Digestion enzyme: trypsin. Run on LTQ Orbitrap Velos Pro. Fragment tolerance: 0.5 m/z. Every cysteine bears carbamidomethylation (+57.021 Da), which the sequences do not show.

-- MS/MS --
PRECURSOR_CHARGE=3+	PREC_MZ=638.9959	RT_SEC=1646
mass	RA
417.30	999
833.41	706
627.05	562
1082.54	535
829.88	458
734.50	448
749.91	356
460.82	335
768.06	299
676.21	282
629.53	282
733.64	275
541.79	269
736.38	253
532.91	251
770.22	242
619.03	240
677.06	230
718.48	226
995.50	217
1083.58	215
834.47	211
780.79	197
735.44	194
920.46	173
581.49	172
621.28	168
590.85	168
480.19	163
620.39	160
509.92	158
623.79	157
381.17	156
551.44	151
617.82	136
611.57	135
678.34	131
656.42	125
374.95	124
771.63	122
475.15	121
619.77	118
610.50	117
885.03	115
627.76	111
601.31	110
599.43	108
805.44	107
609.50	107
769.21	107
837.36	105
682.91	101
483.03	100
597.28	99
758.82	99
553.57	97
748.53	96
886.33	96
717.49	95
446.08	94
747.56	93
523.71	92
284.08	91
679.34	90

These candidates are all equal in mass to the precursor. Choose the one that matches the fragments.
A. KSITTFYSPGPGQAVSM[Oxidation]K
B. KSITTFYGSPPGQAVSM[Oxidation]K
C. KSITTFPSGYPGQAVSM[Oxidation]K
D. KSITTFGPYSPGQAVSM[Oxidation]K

Candidate D.

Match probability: 99%
Fragment matches: 381.17 [y3+]; 480.19 [y4+]; 551.44 [y5+]; 679.34 [y6+]; 736.38 [y7+]; 833.41 [y8+]; 920.46 [y9+]; 460.82 [y9++]; 619.77 [y12++]; 678.34 [b6+]; 995.50 [b9+]; 1082.54 [b10+]; 541.79 [b10++]; 619.03 [b12++]; 682.91 [b13++]; 768.06 [b15++]; 734.50 [y14-H2O++]; 718.48 [b14++ or b7-NH3+]; 885.03 [b17++ or y17-H2O++]; 834.47 [y8+ isotope]